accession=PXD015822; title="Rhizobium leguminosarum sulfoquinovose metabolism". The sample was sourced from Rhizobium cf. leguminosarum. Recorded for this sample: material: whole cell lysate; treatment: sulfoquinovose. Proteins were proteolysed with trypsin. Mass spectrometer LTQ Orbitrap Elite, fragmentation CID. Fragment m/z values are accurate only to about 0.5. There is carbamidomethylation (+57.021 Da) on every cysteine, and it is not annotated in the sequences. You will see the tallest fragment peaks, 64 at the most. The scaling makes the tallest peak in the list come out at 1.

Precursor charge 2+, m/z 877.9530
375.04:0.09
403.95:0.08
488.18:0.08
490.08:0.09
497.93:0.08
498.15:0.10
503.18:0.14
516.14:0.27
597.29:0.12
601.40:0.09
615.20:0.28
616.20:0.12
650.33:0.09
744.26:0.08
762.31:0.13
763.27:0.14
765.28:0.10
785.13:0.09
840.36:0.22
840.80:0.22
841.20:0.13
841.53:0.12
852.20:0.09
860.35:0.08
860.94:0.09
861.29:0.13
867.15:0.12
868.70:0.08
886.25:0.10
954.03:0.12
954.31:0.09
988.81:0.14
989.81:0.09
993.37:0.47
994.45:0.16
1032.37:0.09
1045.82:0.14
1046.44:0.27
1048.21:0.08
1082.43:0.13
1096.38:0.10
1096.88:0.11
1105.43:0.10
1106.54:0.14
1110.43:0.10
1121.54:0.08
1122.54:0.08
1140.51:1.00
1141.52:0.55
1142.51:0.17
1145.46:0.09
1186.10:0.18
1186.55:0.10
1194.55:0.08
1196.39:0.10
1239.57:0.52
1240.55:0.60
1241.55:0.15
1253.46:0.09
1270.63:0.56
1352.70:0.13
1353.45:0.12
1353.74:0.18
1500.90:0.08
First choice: PSAFLVFDDIFGEVAK
Certainty: highly likely
Modifications: none | Calculated mass: 1753.8927 Da | Precursor error: -0.7 ppm | Share of listed intensity explained: 42% | Cleavages seen: 7 of 15 | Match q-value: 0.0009 | Residues the ladder does not order: P1-F4, G12-K16
Peaks accounted for:
375.04:0.09 [a4]
403.95:0.08 [?]
488.18:0.08 [a5]
490.08:0.09 [?]
497.93:0.08 [?]
498.15:0.10 [b5-H2O]
503.18:0.14 [y5]
516.14:0.27 [b5]
597.29:0.12 [b6-H2O]
601.40:0.09 [?]
615.20:0.28 [b6]
616.20:0.12 [b6 M+1]
650.33:0.09 [y6]
744.26:0.08 [b7-H2O]
762.31:0.13 [b7]
763.27:0.14 [y7]
765.28:0.10 [?]
785.13:0.09 [?]
840.36:0.22 [?]
840.80:0.22 [?]
841.20:0.13 [?]
841.53:0.12 [?]
852.20:0.09 [?]
860.35:0.08 [?]
860.94:0.09 [?]
861.29:0.13 [?]
867.15:0.12 [?]
868.70:0.08 [?]
886.25:0.10 [?]
954.03:0.12 [?]
954.31:0.09 [?]
988.81:0.14 [?]
989.81:0.09 [?]
993.37:0.47 [y9]
994.45:0.16 [y9 M+1]
1032.37:0.09 [?]
1045.82:0.14 [?]
1046.44:0.27 [?]
1048.21:0.08 [?]
1082.43:0.13 [?]
1096.38:0.10 [?]
1096.88:0.11 [?]
1105.43:0.10 [b10]
1106.54:0.14 [?]
1110.43:0.10 [?]
1121.54:0.08 [?]
1122.54:0.08 [?]
1140.51:1.00 [y10]
1141.52:0.55 [y10 M+1]
1142.51:0.17 [?]
1145.46:0.09 [?]
1186.10:0.18 [?]
1186.55:0.10 [?]
1194.55:0.08 [?]
1196.39:0.10 [?]
1239.57:0.52 [y11]
1240.55:0.60 [?]
1241.55:0.15 [?]
1253.46:0.09 [?]
1270.63:0.56 [?]
1352.70:0.13 [y12]
1353.45:0.12 [?]
1353.74:0.18 [?]
1500.90:0.08 [?]